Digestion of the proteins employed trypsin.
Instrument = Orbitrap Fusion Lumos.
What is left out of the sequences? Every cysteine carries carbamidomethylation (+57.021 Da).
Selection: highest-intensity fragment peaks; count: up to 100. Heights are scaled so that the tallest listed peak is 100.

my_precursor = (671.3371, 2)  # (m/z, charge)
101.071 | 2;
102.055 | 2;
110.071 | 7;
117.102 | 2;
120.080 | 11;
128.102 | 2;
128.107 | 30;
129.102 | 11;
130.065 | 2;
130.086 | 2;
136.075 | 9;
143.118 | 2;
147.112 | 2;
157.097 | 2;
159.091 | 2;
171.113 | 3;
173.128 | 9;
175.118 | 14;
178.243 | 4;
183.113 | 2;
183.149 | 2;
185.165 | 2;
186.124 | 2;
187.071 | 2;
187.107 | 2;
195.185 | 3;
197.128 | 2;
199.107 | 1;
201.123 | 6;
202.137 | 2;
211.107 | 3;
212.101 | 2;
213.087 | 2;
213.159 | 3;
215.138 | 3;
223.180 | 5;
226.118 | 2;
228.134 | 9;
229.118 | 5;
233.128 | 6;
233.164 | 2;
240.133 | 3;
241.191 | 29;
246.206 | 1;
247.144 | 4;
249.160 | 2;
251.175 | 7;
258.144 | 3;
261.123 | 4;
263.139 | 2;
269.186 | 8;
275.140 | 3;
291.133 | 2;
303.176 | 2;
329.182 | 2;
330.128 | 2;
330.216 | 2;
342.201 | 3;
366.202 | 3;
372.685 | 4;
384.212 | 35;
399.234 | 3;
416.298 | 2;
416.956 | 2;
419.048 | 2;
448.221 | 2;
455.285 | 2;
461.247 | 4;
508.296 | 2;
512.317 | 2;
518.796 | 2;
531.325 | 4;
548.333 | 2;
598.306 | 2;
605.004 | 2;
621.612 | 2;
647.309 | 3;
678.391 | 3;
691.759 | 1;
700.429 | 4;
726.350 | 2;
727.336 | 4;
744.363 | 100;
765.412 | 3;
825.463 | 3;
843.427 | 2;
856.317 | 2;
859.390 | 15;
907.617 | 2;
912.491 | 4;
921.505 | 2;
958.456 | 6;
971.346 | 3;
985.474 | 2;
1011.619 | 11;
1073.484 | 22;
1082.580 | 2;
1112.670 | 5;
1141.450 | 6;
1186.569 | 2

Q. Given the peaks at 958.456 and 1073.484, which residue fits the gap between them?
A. Gap of 115.028 observed, consistent with residue mass 115.027 for aspartate (D).

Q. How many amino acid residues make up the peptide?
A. 12 residues long.

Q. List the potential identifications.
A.
#1 [Acetyl]-LLDVDPGEATNR	good, 85%

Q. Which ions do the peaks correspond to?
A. 102.055: immonium E, 128.107: a1, 175.118: y1, 187.071: GE internal, 201.123: LD-CO internal, 213.087: DP internal, 229.118: LD internal, 241.191: a2, 251.175: b2-H2O, 269.186: b2, 330.128: DVD internal, 366.202: b3-H2O, 372.685: y7++, 384.212: b3, 461.247: y4, 598.306: b5, 647.309: y6, 726.350: y7-H2O, 727.336: y7-NH3, 744.363: y7, 859.390: y8, 958.456: y9, 1073.484: y10, 1186.569: y11

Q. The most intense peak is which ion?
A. The ion at m/z 744.363 is y7, corresponding to the last 7 residues (PGEATNR), charge 1+.

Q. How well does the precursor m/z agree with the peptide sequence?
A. Against the calculated m/z of 671.3359, the error is +1.8 ppm.